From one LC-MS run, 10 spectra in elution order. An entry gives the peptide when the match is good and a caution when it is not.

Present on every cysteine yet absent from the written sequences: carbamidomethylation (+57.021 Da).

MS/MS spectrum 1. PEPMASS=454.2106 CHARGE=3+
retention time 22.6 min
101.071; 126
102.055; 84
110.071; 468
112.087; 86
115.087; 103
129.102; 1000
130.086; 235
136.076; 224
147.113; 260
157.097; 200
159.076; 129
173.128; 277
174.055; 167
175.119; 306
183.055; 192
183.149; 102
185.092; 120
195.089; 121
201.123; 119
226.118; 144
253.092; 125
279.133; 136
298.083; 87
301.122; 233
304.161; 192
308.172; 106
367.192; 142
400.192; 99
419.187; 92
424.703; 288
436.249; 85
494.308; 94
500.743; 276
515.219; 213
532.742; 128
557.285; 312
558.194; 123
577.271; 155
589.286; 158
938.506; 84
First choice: SW(+31.99)HDIDKDNAK
Confidence in the match: very weak
Identified fragments:
101.071; 126 unknown
102.055; 84 unknown
110.071; 468 imm H
112.087; 86 unknown
115.087; 103 unknown
129.102; 1000 y1-H2O+
130.086; 235 y1-NH3+
136.076; 224 unknown
147.113; 260 y1+
157.097; 200 unknown
159.076; 129 unknown
173.128; 277 unknown
174.055; 167 unknown
175.119; 306 unknown
183.055; 192 unknown
183.149; 102 unknown
185.092; 120 unknown
195.089; 121 unknown
201.123; 119 y2-NH3+
226.118; 144 unknown
253.092; 125 unknown
279.133; 136 unknown
298.083; 87 unknown
301.122; 233 unknown
304.161; 192 unknown
308.172; 106 unknown
367.192; 142 unknown
400.192; 99 unknown
419.187; 92 unknown
424.703; 288 unknown
436.249; 85 unknown
494.308; 94 unknown
500.743; 276 unknown
515.219; 213 b8++
532.742; 128 unknown
557.285; 312 unknown
558.194; 123 b4+
577.271; 155 unknown
589.286; 158 unknown
938.506; 84 unknown

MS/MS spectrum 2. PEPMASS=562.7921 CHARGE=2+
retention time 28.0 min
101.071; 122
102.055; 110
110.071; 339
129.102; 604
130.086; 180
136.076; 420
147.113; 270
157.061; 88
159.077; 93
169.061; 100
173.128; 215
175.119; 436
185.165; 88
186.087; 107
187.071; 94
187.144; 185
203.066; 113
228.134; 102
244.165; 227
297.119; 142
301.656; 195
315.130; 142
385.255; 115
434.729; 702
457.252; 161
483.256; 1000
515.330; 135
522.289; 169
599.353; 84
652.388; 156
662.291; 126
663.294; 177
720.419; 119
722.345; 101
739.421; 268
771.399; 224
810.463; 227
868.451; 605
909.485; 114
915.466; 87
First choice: (+27.99)-GTQASHQVLR
Confidence in the match: moderate
Could also be: GT(+27.99)QASHQVLR, very weak
The fragments leave the site open.
Identified fragments, assuming the first:
101.071; 122 imm Q
102.055; 110 unknown
110.071; 339 imm H
129.102; 604 unknown
130.086; 180 unknown
136.076; 420 unknown
147.113; 270 unknown
157.061; 88 unknown
159.077; 93 a2+
169.061; 100 b2-H2O+
173.128; 215 unknown
175.119; 436 y1+
185.165; 88 unknown
186.087; 107 unknown
187.071; 94 b2+
187.144; 185 unknown
203.066; 113 unknown
228.134; 102 unknown
244.165; 227 unknown
297.119; 142 b3-H2O+
301.656; 195 unknown
315.130; 142 b3+
385.255; 115 unknown
434.729; 702 unknown
457.252; 161 unknown
483.256; 1000 unknown
515.330; 135 y4+
522.289; 169 unknown
599.353; 84 unknown
652.388; 156 y5+
662.291; 126 unknown
663.294; 177 unknown
720.419; 119 unknown
722.345; 101 unknown
739.421; 268 y6+
771.399; 224 unknown
810.463; 227 y7+
868.451; 605 unknown
909.485; 114 unknown
915.466; 87 unknown

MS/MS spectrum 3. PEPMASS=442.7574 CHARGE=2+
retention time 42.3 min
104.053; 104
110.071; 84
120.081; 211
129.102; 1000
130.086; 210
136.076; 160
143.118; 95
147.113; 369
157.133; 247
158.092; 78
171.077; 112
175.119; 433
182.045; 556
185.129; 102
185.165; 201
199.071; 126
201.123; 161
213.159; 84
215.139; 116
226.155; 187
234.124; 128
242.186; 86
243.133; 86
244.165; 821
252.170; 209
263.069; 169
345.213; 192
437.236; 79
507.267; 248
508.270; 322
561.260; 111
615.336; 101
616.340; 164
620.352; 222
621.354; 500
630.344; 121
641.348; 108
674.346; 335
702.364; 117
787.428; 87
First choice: (+27.99)-KLEEIPK
Confidence in the match: moderate
Could also be: K(+27.99)LEEIPK, very weak
The fragments leave the site open.
Identified fragments, assuming the first:
104.053; 104 unknown
110.071; 84 unknown
120.081; 211 unknown
129.102; 1000 a1+
130.086; 210 y1-NH3+
136.076; 160 unknown
143.118; 95 unknown
147.113; 369 y1+
157.133; 247 unknown
158.092; 78 unknown
171.077; 112 unknown
175.119; 433 unknown
182.045; 556 unknown
185.129; 102 unknown
185.165; 201 unknown
199.071; 126 unknown
201.123; 161 unknown
213.159; 84 unknown
215.139; 116 unknown
226.155; 187 y2-H2O+
234.124; 128 unknown
242.186; 86 a2+
243.133; 86 unknown
244.165; 821 y2+
252.170; 209 b2-H2O+
263.069; 169 unknown
345.213; 192 unknown
437.236; 79 unknown
507.267; 248 unknown
508.270; 322 unknown
561.260; 111 unknown
615.336; 101 y5+
616.340; 164 unknown
620.352; 222 unknown
621.354; 500 unknown
630.344; 121 unknown
641.348; 108 b5+
674.346; 335 unknown
702.364; 117 unknown
787.428; 87 unknown

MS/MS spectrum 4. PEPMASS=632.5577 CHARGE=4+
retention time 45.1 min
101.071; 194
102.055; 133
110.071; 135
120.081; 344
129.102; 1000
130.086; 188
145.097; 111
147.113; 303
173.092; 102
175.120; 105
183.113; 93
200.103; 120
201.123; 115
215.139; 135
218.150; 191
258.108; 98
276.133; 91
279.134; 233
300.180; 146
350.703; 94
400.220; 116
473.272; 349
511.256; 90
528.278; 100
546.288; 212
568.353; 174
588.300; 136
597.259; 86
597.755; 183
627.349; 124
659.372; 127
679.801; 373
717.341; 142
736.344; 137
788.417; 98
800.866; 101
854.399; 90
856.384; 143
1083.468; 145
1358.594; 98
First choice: (+27.99)-KKDQVTAQEIFQDNHEDGPTAK
Confidence in the match: strong
PTMs: formylation on the N-terminus
Formula: C107H167N31O40
Identified fragments:
101.071; 194 imm Q
102.055; 133 imm E
110.071; 135 imm H
120.081; 344 imm F
129.102; 1000 a1+
130.086; 188 y1-NH3+
145.097; 111 TA-CO internal
147.113; 303 y1+
173.092; 102 TA internal
175.120; 105 unknown
183.113; 93 unknown
200.103; 120 AQ internal
201.123; 115 y2-NH3+
215.139; 135 unknown
218.150; 191 y2+
258.108; 98 QE internal
276.133; 91 FQ internal
279.134; 233 unknown
300.180; 146 unknown
350.703; 94 unknown
400.220; 116 b3+
473.272; 349 y5+
511.256; 90 b4-NH3+
528.278; 100 b4+
546.288; 212 unknown
568.353; 174 unknown
588.300; 136 y6+
597.259; 86 y11-H2O++
597.755; 183 y11-NH3++
627.349; 124 b5+
659.372; 127 unknown
679.801; 373 y12++
717.341; 142 y7+
736.344; 137 y13++
788.417; 98 unknown
800.866; 101 y14++
854.399; 90 y8+
856.384; 143 y15-NH3++
1083.468; 145 y10+
1358.594; 98 y12+

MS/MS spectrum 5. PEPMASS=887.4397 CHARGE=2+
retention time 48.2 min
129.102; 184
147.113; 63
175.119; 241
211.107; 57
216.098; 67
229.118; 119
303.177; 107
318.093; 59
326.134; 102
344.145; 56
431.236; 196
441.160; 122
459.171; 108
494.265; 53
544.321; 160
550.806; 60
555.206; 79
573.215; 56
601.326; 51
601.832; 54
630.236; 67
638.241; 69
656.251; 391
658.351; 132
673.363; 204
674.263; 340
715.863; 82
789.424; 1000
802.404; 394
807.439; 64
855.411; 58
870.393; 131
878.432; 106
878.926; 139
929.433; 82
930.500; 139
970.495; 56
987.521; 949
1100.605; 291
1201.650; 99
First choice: (+27.99)-LSDDNTIGKEEIQQR
Confidence in the match: strong
PTMs: formylation on the N-terminus
Formula: C72H120N22O30
Identified fragments:
129.102; 184 unknown
147.113; 63 unknown
175.119; 241 y1+
211.107; 57 b2-H2O+
216.098; 67 NT internal
229.118; 119 b2+
303.177; 107 y2+
318.093; 59 SDD internal
326.134; 102 b3-H2O+
344.145; 56 b3+
431.236; 196 y3+
441.160; 122 b4-H2O+
459.171; 108 b4+
494.265; 53 y8++
544.321; 160 y4+
550.806; 60 y9++
555.206; 79 b5-H2O+
573.215; 56 b5+
601.326; 51 y10++
601.832; 54 y10++ isotope
630.236; 67 unknown
638.241; 69 unknown
656.251; 391 b6-H2O+
658.351; 132 y11++
673.363; 204 y5+
674.263; 340 b6+
715.863; 82 y12++
789.424; 1000 unknown
802.404; 394 y6+
807.439; 64 unknown
855.411; 58 unknown
870.393; 131 unknown
878.432; 106 p-H2O++
878.926; 139 p-NH3++
929.433; 82 unknown
930.500; 139 y7+
970.495; 56 y8-NH3+
987.521; 949 y8+
1100.605; 291 y9+
1201.650; 99 y10+

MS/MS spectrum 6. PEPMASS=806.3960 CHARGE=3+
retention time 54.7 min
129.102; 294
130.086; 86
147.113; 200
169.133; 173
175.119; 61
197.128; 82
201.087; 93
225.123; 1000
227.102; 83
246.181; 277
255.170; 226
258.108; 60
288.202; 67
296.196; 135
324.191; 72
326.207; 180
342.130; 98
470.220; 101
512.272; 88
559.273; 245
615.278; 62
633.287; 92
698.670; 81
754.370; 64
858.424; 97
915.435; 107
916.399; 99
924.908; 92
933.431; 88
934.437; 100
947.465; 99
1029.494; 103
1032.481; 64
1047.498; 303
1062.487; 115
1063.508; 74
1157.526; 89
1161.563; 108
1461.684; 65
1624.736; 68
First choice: (+27.99)-VPVPEDKYTAQVDAEEKEDVK
Confidence in the match: very weak
Identified fragments:
129.102; 294 y1-H2O+
130.086; 86 y1-NH3+
147.113; 200 y1+
169.133; 173 unknown
175.119; 61 unknown
197.128; 82 a2+
201.087; 93 AE internal
225.123; 1000 b2+
227.102; 83 PE internal
246.181; 277 y2+
255.170; 226 unknown
258.108; 60 unknown
288.202; 67 unknown
296.196; 135 a3+
324.191; 72 b3+
326.207; 180 unknown
342.130; 98 PED internal
470.220; 101 b8-NH3++
512.272; 88 unknown
559.273; 245 unknown
615.278; 62 unknown
633.287; 92 PEDKY internal
698.670; 81 y18+++
754.370; 64 unknown
858.424; 97 y7-H2O+
915.435; 107 unknown
916.399; 99 unknown
924.908; 92 unknown
933.431; 88 unknown
934.437; 100 y16++
947.465; 99 y8+
1029.494; 103 unknown
1032.481; 64 unknown
1047.498; 303 y18++
1062.487; 115 y9+
1063.508; 74 unknown
1157.526; 89 unknown
1161.563; 108 y10+
1461.684; 65 y13+
1624.736; 68 unknown

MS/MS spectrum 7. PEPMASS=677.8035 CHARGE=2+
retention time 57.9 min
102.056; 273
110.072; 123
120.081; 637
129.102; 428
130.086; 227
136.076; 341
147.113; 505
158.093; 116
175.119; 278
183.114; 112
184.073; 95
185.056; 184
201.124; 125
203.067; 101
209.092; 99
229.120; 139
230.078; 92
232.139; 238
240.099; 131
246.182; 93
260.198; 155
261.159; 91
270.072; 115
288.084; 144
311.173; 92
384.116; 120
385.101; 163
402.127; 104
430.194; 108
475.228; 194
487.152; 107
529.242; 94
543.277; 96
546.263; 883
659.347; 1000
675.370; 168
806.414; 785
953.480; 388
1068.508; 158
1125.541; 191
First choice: NN(+0.98)GDFFIANEGR
Confidence in the match: strong
Could also be: N(+0.98)NGDFFIANEGR, very weak
The fragments leave the site open.
PTMs: deamidation on N2
Formula: C58H83N17O21
Identified fragments, assuming the first:
102.056; 273 imm E
110.072; 123 unknown
120.081; 637 imm F
129.102; 428 unknown
130.086; 227 unknown
136.076; 341 unknown
147.113; 505 unknown
158.093; 116 y1-NH3+
175.119; 278 y1+
183.114; 112 unknown
184.073; 95 unknown
185.056; 184 unknown
201.124; 125 unknown
203.067; 101 unknown
209.092; 99 unknown
229.120; 139 unknown
230.078; 92 b2+
232.139; 238 y2+
240.099; 131 unknown
246.182; 93 unknown
260.198; 155 unknown
261.159; 91 FI internal
270.072; 115 b3-NH3+
288.084; 144 N(+0.98)GD internal
311.173; 92 unknown
384.116; 120 b4-H2O+
385.101; 163 b4-NH3+
402.127; 104 b4+
430.194; 108 unknown
475.228; 194 y4+
487.152; 107 unknown
529.242; 94 y5-NH3+
543.277; 96 unknown
546.263; 883 y5+
659.347; 1000 y6+
675.370; 168 unknown
806.414; 785 y7+
953.480; 388 y8+
1068.508; 158 y9+
1125.541; 191 y10+

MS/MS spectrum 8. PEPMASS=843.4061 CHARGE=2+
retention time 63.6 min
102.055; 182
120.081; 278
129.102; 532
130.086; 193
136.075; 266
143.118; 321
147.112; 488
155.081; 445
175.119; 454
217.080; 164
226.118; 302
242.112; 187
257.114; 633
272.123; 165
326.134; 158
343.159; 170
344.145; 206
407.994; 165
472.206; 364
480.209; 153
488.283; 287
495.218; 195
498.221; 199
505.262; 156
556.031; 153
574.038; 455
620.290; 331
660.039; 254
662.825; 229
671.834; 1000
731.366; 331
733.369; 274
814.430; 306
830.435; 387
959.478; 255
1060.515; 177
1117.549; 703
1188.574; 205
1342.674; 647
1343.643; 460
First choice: (+27.99)-EVSPGAGTEVQDALER
Confidence in the match: strong
PTMs: formylation on the N-terminus
Formula: C69H112N20O29
Identified fragments:
102.055; 182 imm E
120.081; 278 unknown
129.102; 532 unknown
130.086; 193 unknown
136.075; 266 unknown
143.118; 321 unknown
147.112; 488 unknown
155.081; 445 PG internal
175.119; 454 y1+
217.080; 164 unknown
226.118; 302 PGA internal
242.112; 187 SPG internal
257.114; 633 b2+
272.123; 165 unknown
326.134; 158 b3-H2O+
343.159; 170 VQD internal
344.145; 206 b3+
407.994; 165 unknown
472.206; 364 EVQD internal
480.209; 153 b5-H2O+
488.283; 287 y4+
495.218; 195 unknown
498.221; 199 b5+
505.262; 156 unknown
556.031; 153 unknown
574.038; 455 unknown
620.290; 331 unknown
660.039; 254 unknown
662.825; 229 y13-H2O++
671.834; 1000 y13++
731.366; 331 y6+
733.369; 274 unknown
814.430; 306 unknown
830.435; 387 y7+
959.478; 255 y8+
1060.515; 177 y9+
1117.549; 703 y10+
1188.574; 205 y11+
1342.674; 647 y13+
1343.643; 460 unknown

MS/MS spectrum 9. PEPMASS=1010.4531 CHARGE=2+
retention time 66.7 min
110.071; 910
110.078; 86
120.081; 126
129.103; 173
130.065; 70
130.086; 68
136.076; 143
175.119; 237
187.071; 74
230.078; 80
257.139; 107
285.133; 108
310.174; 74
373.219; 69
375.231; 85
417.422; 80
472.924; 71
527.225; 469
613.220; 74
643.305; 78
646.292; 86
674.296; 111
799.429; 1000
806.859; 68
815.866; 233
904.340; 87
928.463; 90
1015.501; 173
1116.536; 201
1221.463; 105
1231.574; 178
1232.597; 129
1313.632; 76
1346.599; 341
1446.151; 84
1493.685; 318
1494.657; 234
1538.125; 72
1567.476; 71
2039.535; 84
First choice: (+27.99)-DFVHFDDTSEPPTETVR
Confidence in the match: moderate
Identified fragments:
110.071; 910 imm H
110.078; 86 unknown
120.081; 126 imm F
129.103; 173 unknown
130.065; 70 unknown
130.086; 68 unknown
136.076; 143 unknown
175.119; 237 y1+
187.071; 74 unknown
230.078; 80 unknown
257.139; 107 HF-CO internal
285.133; 108 HF internal
310.174; 74 unknown
373.219; 69 unknown
375.231; 85 y3+
417.422; 80 unknown
472.924; 71 unknown
527.225; 469 b4+
613.220; 74 unknown
643.305; 78 unknown
646.292; 86 a5+
674.296; 111 b5+
799.429; 1000 y7+
806.859; 68 y14-H2O++
815.866; 233 y14++
904.340; 87 b7+
928.463; 90 y8+
1015.501; 173 y9+
1116.536; 201 y10+
1221.463; 105 b10+
1231.574; 178 y11+
1232.597; 129 unknown
1313.632; 76 unknown
1346.599; 341 y12+
1446.151; 84 unknown
1493.685; 318 y13+
1494.657; 234 unknown
1538.125; 72 unknown
1567.476; 71 unknown
2039.535; 84 unknown

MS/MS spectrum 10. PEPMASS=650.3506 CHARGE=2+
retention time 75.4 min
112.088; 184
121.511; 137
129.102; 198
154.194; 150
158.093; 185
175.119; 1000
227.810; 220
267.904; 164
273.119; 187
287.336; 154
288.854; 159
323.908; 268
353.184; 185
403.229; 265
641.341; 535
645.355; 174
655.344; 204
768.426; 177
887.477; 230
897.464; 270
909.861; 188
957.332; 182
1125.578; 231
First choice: (+27.99)-VRELELELDR
Confidence in the match: moderate
Identified fragments:
112.088; 184 imm R-NH3
121.511; 137 unknown
129.102; 198 unknown
154.194; 150 unknown
158.093; 185 y1-NH3+
175.119; 1000 y1+
227.810; 220 unknown
267.904; 164 unknown
273.119; 187 y2-NH3+
287.336; 154 unknown
288.854; 159 unknown
323.908; 268 unknown
353.184; 185 unknown
403.229; 265 y3+
641.341; 535 p-H2O++
645.355; 174 y5+
655.344; 204 b5+
768.426; 177 b6+
887.477; 230 y7+
897.464; 270 b7+
909.861; 188 unknown
957.332; 182 unknown
1125.578; 231 b9+

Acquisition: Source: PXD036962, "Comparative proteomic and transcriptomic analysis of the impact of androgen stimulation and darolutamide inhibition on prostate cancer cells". Sampled organism(s): Homo sapiens. Sample conditions: strain: VCaP; material: prostate cancer cell line. The peptides result from digestion with trypsin. Run on Q Exactive Plus, fragmented with HCD.